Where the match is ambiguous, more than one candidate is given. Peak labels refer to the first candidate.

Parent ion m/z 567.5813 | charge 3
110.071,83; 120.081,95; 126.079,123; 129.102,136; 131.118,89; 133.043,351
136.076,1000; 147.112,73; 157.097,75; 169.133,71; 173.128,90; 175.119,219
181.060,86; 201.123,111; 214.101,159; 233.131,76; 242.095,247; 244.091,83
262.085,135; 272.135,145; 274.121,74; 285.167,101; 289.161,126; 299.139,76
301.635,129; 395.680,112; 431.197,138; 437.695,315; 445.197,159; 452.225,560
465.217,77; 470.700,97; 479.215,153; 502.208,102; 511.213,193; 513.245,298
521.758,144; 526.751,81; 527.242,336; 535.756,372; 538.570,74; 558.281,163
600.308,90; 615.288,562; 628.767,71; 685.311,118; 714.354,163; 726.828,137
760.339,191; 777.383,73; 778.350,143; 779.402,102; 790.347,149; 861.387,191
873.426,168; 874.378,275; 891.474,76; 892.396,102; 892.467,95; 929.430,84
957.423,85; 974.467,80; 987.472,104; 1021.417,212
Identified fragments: 136.08 = immonium Y | 157.10 = a2 | 175.12 = y1 | 272.14 = y2-NH3 | 289.16 = y2 | 452.23 = y3 | 538.57 = y12+++ | 615.29 = y4 | 628.77 = y9++ | 685.31 = y10++ | 778.35 = y5 | 892.40 = y6
Sequence: SPM(ox)IEVNNYYYNR with a sodium ion in place of a proton (+21.982 Da); the site is not settled (0.50); alternatively SP(ox)MIEVNNYYYNR with a sodium ion in place of a proton (+21.982 Da) (unlocalised) (0.40)
Observed mass: 1699.722 Da

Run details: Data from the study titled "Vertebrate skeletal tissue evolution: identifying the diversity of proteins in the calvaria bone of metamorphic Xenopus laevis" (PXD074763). The sample was taken from Xenopus laevis. The sample: material: calvaria bone (frontoparietal); time: stage NF60 (metamorphic tadpole). The digestion used trypsin. Note that the data were acquired on Q Exactive HF-X with HCD fragmentation.